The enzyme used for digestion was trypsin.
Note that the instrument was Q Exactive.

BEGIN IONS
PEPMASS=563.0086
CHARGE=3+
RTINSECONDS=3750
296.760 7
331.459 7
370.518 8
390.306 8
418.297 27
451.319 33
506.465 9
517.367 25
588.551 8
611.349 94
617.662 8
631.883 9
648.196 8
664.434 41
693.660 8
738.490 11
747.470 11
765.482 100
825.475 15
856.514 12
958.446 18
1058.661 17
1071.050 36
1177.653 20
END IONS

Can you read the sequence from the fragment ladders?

Charge 3+ and m/z 563.0086 put the neutral mass of the precursor at 1686.004 Da.

y series, read from the C-terminus, starting from water plus a proton (19.018):
y1 451.319: +432.301 = K(+304.21)
y2 611.349: +160.030 = C(+57.02)
y4 825.475: +214.126 = a gap, perhaps L/I + T
Spacing between the final y ion and MH+: 861.54 = a gap that this step does not resolve

From a start of one proton (1.007), the b ions read from the N-terminal end:
b1 418.297: +417.290 = L/I with the terminal +304.21
b2 517.367: +99.070 = V
b3 664.434: +147.067 = F
b4 765.482: +101.048 = T

Given the precursor mass, the b ion at 765.482 and the y ion at 825.475 break bonds that are 97.06 apart: P

The steps fix (tmtpro)-LVFTP[214.126 Da]C(cam)K(tmtpro), where a mass stands for residues that they leave open. Any L could be I.

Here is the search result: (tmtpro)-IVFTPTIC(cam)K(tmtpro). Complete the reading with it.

TI weighs 214.132, for the gap of 214.126.
Peptide mass: 1686.004 Da (calculated).

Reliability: firm, 99%
Marked peaks: y1 (451.319), y2 (611.349), y4 (825.475), b1 (418.297), b2 (517.367), b3 (664.434), b4 (765.482), b4-H2O (747.470), b7-H2O (1058.661), a1 (390.306)